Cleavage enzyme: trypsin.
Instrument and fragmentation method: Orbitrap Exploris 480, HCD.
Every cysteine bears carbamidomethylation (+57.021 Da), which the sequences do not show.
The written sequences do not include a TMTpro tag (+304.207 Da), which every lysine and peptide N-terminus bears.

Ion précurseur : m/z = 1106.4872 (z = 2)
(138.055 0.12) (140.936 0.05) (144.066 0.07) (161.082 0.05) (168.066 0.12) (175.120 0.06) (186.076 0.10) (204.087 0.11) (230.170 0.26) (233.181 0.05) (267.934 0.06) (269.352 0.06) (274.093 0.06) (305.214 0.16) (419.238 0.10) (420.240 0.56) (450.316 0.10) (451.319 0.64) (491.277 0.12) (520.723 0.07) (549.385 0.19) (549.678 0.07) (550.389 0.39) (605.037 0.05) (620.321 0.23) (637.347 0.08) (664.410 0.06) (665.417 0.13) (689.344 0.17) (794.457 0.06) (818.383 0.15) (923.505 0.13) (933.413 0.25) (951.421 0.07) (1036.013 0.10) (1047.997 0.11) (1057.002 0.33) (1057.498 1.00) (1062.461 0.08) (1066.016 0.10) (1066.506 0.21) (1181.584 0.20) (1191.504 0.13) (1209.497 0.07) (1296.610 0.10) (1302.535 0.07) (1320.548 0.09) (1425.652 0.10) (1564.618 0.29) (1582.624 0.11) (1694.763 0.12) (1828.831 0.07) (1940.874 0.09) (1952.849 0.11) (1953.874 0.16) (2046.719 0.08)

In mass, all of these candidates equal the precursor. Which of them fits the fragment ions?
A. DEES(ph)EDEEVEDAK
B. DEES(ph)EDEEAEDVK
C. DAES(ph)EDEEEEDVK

Selected: C, DAES(ph)EDEEEEDVK. The counts of b and y ions that match are 2 for A, 5 for B and 11 for C.

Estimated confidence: confident, 99%
Explained peaks: 305.214: whole tag | 420.240: b1 | 451.319: y1 | 491.277: b2 | 550.389: y2 | 620.321: b3 | 665.417: y3 | 689.344: b4-H3PO4 | 794.457: y4 | 818.383: b5-H3PO4 | 923.505: y5 | 933.413: b6-H3PO4 | 1057.498: prec-H3PO4++ | 1062.461: b7-H3PO4 | 1181.584: y7 | 1191.504: b8-H3PO4 | 1296.610: y8 | 1320.548: b9-H3PO4 | 1425.652: y9 | 1564.618: b11-H3PO4 | 1694.763: y12-H3PO4